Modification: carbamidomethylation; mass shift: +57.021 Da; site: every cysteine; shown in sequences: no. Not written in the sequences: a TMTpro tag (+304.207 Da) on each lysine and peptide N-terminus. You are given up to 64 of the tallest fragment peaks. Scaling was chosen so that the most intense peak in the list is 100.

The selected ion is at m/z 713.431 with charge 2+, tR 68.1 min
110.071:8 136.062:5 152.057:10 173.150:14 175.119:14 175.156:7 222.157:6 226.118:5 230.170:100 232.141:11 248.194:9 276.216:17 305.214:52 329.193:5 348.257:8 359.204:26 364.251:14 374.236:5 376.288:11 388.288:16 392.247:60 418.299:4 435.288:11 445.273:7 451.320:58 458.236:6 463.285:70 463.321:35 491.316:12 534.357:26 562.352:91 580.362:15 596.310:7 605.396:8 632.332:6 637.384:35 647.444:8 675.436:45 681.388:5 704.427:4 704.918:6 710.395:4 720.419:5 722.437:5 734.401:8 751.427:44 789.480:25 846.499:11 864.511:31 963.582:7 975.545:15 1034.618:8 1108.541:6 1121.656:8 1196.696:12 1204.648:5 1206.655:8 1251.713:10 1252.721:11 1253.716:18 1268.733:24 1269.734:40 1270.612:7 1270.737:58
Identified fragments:
* 305.214 = cleaved tag
* 364.251 = a1
* 392.247 = b1
* 435.288 = a2
* 445.273 = b2-H2O
* 451.320 = y1
* 463.285 = b2
* 534.357 = a3
* 562.352 = b3
* 580.362 = y2
* 637.384 = y3
* 647.444 = a4
* 675.436 = b4
* 704.427 = prec-H2O(2+)
* 704.918 = prec-NH3(2+)
* 734.401 = y4-NH3
* 751.427 = y4
* 789.480 = b5
* 846.499 = b6
* 864.511 = y5
* 963.582 = y6
* 975.545 = b7
* 1034.618 = y7
Top candidate: SAVINGEK
Confidence: almost certain
Theoretical neutral mass: 1424.8484 Da; Intensity explained: 53%; Bonds covered: 7 of 7; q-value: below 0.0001; From protein: RNA-binding protein 20 (RBM20, Q5T481); Protein's organism: Homo sapiens; Observed mass: 1424.847 Da; Order taken from the database: none

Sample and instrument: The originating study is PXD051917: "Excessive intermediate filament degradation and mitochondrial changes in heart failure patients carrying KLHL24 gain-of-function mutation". The specimen is from Homo sapiens. Proteolytic enzyme: trypsin. Fragment spectra were generated by HCD and measured on Orbitrap Exploris 480.